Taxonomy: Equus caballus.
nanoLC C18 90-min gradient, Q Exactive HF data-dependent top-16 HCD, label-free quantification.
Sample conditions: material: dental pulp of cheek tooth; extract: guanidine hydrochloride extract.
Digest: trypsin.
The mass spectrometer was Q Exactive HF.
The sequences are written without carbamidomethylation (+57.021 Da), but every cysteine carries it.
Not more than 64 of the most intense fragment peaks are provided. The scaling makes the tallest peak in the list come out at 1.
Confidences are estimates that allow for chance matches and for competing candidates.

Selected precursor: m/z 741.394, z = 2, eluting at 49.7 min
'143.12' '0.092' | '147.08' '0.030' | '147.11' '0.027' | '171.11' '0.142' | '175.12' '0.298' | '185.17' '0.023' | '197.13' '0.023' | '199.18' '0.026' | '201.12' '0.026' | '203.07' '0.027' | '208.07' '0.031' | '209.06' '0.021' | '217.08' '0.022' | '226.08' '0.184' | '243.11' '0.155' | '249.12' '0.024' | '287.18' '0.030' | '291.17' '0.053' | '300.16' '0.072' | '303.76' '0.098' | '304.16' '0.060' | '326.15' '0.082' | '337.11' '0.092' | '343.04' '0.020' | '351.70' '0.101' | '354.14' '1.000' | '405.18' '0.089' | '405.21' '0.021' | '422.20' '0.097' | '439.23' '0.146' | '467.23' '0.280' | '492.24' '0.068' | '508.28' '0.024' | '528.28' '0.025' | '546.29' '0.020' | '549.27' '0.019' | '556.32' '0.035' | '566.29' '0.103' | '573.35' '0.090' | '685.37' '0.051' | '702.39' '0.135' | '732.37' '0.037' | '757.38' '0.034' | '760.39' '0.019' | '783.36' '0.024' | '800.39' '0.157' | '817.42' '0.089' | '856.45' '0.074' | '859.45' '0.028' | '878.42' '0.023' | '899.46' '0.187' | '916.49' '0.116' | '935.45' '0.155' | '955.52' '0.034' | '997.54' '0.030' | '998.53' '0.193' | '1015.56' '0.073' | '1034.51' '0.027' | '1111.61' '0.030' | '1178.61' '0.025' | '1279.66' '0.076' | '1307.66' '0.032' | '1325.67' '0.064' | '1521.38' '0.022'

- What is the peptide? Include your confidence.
  1. [Gln->pyro-Glu]-QNQIVVDELRER	confident, 99%

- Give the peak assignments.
  175.12 is y1; 208.07 is b2-18; 209.06 is b2-17; 226.08 is b2; 243.11 is internal NQ; 304.16 is y2; 326.15 is a3; 337.11 is b3-17; 354.14 is b3; 439.23 is a4; 467.23 is b4; 508.28 is y8^2+; 528.28 is internal ELRE; 549.27 is b5-17; 556.32 is y4-17; 566.29 is b5; 573.35 is y4; 685.37 is y5-17; 702.39 is y5; 800.39 is y6-17; 817.42 is y6; 899.46 is y7-17; 916.49 is y7; 997.54 is y8-18; 998.53 is y8-17; 1015.56 is y8; 1111.61 is y9-17; 1178.61 is b10; 1279.66 is a11; 1307.66 is b11

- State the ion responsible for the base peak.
  m/z: 354.14 | Ion: b3 | Description: the first 3 residues (QNQ), charge 1+